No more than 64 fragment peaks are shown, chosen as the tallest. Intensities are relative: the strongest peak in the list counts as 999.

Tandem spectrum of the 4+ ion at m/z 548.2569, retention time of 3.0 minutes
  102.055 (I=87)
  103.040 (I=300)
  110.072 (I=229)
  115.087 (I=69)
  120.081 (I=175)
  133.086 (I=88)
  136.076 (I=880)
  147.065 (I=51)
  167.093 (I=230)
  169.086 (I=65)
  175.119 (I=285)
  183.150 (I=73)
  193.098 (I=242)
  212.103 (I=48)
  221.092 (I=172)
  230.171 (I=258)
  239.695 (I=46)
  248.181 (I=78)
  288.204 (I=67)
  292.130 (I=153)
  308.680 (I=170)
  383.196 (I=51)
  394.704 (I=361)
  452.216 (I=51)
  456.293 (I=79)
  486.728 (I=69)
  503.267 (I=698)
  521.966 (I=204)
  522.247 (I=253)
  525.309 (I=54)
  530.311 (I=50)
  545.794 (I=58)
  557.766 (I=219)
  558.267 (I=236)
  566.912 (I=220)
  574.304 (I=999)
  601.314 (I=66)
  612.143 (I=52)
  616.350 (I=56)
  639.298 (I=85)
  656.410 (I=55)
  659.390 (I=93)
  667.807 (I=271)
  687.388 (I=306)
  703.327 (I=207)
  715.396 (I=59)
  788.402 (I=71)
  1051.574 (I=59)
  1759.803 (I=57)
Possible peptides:
1. [TMT6plex]-SADALAGYAAS[Phospho]DGDGDRLR, probability 0.99
Modified residues: a TMT 6/10/11-plex tag on the N-terminus and phosphorylation on S11; Chemical formula: C84[13C]4H142N26[15N]O36P; Taxon: Mus musculus
Annotated peaks:
136.076 → immonium Y
175.119 → y1
193.098 → int. GY-CO
221.092 → int. GY
230.171 → whole tag
288.204 → y2
292.130 → int. AGY
308.680 → y5++
394.704 → y7++
452.216 → y8++
486.728 → y9-H3PO4++
503.267 → b3
522.247 → y10-H3PO4++
557.766 → y11-H3PO4++
558.267 → y11-H3PO4++ isotope
574.304 → b4
616.350 → y5
639.298 → y12-H3PO4++
659.390 → a5
667.807 → y13-H3PO4++
687.388 → b5
703.327 → y14-H3PO4++
788.402 → y7

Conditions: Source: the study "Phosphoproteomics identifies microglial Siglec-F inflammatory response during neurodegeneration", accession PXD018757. The sample analysed here came from Mus musculus. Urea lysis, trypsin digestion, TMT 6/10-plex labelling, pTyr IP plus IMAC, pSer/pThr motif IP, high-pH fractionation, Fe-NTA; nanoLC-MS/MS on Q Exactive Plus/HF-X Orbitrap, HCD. Conditions of this sample: method: TMT labelled, phosphopeptide enrichment, LC-MS/MS. Protein cleavage by trypsin. Precursor fragmentation: HCD.